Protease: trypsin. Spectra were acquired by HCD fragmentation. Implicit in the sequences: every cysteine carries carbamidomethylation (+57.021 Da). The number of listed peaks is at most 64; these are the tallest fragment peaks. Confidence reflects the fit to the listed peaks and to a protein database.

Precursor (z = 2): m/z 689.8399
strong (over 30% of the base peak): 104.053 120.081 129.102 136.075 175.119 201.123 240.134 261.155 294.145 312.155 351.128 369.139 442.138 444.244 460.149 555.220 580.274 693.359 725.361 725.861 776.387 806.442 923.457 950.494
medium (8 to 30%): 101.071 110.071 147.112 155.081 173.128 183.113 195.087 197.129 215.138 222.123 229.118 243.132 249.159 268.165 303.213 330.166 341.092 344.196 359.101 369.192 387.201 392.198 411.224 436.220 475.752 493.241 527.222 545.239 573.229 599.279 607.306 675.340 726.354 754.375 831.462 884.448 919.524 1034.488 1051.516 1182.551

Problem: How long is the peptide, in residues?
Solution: Its length is 12 residues.

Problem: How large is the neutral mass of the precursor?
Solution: That works out to 1377.665 Da: (m/z − 1.00728) × 2.

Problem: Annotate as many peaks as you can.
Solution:
101.071: imm. Q
104.053: imm. M
129.102: y1-18
147.112: y1
261.155: y2
341.092: b3-18
359.101: b3
392.198: y3
442.138: b4-18
460.149: b4
493.241: y4
545.239: a5
555.220: b5-18
573.229: b5
580.274: y5
693.359: y6
806.442: y7
919.524: y8

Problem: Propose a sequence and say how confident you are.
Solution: [Gln->pyro-Glu]-QSCTILISTMNK [99%]

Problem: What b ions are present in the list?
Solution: b3, b4 and b5.

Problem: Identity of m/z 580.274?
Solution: The ion y5 accounts for m/z 580.274: the last 5 residues (STMNK), charge 1+.